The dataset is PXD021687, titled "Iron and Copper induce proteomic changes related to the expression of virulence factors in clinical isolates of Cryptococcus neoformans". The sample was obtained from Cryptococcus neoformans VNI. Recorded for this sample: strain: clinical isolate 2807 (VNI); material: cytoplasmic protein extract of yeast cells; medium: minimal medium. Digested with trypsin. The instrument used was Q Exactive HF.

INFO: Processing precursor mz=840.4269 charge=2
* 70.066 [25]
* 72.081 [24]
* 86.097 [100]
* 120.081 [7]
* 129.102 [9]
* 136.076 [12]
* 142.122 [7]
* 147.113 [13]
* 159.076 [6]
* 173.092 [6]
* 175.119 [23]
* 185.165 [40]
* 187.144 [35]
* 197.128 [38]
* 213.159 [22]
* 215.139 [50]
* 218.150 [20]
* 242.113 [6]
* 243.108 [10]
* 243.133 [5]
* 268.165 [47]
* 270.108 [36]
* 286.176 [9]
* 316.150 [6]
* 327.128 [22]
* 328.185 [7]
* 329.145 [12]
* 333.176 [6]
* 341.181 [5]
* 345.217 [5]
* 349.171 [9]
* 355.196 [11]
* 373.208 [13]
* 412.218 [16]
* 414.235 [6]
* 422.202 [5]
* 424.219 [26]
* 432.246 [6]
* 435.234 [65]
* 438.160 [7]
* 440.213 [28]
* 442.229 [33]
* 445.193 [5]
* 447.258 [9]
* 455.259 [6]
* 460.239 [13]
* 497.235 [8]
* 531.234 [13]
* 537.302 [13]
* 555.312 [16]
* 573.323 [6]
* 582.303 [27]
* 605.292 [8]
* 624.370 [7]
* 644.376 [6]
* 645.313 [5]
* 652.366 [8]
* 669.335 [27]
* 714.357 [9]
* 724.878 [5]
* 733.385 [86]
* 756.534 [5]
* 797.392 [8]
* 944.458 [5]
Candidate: ITASSIYFQSFPYR
How sure: very high, 99%
PTMs: none; Calculated monoisotopic mass: 1678.8355 Da; Precursor mass error: +2.2 ppm; Explained intensity: 55%; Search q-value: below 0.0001; Neutral mass: 1678.839 Da; Order not shown by the fragments: I1-T2, P12-Y13
Assigned peaks:
* 70.066 [25] immonium P
* 72.081 [24] ?
* 86.097 [100] immonium L/I
* 120.081 [7] immonium F
* 129.102 [9] ?
* 136.076 [12] immonium Y
* 142.122 [7] ?
* 147.113 [13] ?
* 159.076 [6] int. AS
* 173.092 [6] int. TA
* 175.119 [23] y1
* 185.165 [40] ?
* 187.144 [35] a2
* 197.128 [38] b2-H2O
* 213.159 [22] ?
* 215.139 [50] b2
* 218.150 [20] ?
* 242.113 [6] ?
* 243.108 [10] ?
* 243.133 [5] ?
* 268.165 [47] b3-H2O
* 270.108 [36] ?
* 286.176 [9] b3
* 316.150 [6] ?
* 327.128 [22] ?
* 328.185 [7] ?
* 329.145 [12] ?
* 333.176 [6] ?
* 341.181 [5] ?
* 345.217 [5] ?
* 349.171 [9] ?
* 355.196 [11] b4-H2O
* 373.208 [13] b4
* 412.218 [16] ?
* 414.235 [6] ?
* 422.202 [5] ?
* 424.219 [26] int. IYF
* 432.246 [6] a5
* 435.234 [65] y3
* 438.160 [7] ?
* 440.213 [28] ?
* 442.229 [33] b5-H2O
* 445.193 [5] ?
* 447.258 [9] ?
* 455.259 [6] ?
* 460.239 [13] b5
* 497.235 [8] ?
* 531.234 [13] ?
* 537.302 [13] ?
* 555.312 [16] b6-H2O
* 573.323 [6] b6
* 582.303 [27] y4
* 605.292 [8] ?
* 624.370 [7] ?
* 644.376 [6] ?
* 645.313 [5] y10-H2O^2
* 652.366 [8] ?
* 669.335 [27] y5
* 714.357 [9] ?
* 724.878 [5] ?
* 733.385 [86] ?
* 756.534 [5] ?
* 797.392 [8] y6
* 944.458 [5] y7